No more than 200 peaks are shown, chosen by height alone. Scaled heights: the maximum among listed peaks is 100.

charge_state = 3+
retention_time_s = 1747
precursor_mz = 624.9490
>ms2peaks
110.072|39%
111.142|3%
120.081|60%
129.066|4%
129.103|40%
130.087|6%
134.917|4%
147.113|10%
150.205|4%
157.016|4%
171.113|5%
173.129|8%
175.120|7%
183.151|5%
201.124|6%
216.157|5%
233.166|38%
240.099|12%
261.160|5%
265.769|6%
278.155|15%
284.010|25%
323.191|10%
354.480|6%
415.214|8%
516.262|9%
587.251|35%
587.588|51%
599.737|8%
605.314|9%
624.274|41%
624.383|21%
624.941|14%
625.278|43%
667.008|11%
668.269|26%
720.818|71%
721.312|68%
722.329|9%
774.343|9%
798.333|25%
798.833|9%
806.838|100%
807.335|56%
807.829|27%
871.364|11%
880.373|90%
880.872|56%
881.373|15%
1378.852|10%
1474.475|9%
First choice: IFGDHRDEEEETHMK
Estimated probability: 0.99
Other possibilities: none close
Chemical formula: C78H117N23O29S | Precursor mass error: +7.7 ppm | Explained intensity: 67% | Bonds covered: 8 of 14 | Protein: Drebrin (DBN1, Q16643) | Neutral mass: 1871.825 Da | Residues whose order the peaks leave open: G3-D4, H5-E9
Fragment matches: 110.072 (H immonium) | 120.081 (F immonium) | 129.103 (y(1)-H2O) | 130.087 (y(1)-NH3) | 147.113 (y(1)) | 233.166 (a(2)) | 261.160 (b(2)) | 278.155 (y(2)) | 415.214 (y(3)) | 516.262 (y(4)) | 587.251 (y(14) 3+) | 587.588 (y(14) 3+ M+1) | 720.818 (y(11) 2+) | 774.343 (y(6)) | 798.333 (b(13) 2+) | 798.833 (b(13) 2+ M+1) | 806.838 (y(13) 2+) | 807.335 (y(13) 2+ M+1) | 807.829 (y(13) 2+ M+2) | 871.364 (y(14)-H2O 2+) | 880.373 (y(14) 2+) | 880.872 (y(14) 2+ M+1) | 881.373 (y(14) 2+ M+2)

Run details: The specimen is from Homo sapiens. Ions fragmented via HCD.